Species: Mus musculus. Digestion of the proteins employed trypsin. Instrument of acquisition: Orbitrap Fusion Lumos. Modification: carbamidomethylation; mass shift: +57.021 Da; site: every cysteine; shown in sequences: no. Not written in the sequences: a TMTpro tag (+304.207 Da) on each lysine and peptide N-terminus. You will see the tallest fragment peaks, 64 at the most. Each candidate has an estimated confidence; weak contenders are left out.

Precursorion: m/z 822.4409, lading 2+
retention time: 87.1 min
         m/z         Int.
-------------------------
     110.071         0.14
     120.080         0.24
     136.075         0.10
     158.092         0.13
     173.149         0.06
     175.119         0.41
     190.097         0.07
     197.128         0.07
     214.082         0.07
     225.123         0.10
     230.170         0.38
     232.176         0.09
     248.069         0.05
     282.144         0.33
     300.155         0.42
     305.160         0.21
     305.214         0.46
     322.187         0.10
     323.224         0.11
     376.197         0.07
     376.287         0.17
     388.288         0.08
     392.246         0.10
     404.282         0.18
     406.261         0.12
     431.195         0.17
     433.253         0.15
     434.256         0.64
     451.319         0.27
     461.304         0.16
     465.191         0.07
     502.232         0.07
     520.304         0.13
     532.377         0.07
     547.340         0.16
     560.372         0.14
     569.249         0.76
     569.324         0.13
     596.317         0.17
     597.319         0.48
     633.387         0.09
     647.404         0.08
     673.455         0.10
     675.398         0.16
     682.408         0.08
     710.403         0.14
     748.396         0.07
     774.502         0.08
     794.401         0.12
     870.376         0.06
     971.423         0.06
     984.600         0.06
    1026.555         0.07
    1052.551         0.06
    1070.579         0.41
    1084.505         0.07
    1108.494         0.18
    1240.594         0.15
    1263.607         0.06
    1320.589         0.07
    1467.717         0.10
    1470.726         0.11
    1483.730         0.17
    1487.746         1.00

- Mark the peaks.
  120.080 immonium F, 158.092 y1-NH3, 175.119 y1, 305.160 y2-NH3, 305.214 cleaved tag, 322.187 y2, 376.287 a1, 404.282 b1, 461.304 b2, 465.191 y3-NH3, 532.377 a3, 560.372 b3, 569.249 y4, 673.455 b4, 774.502 b5, 870.376 y7, 971.423 y8, 1084.505 y9, 1240.594 y11

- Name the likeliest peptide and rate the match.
  VGVLTVSDSCFR, 99%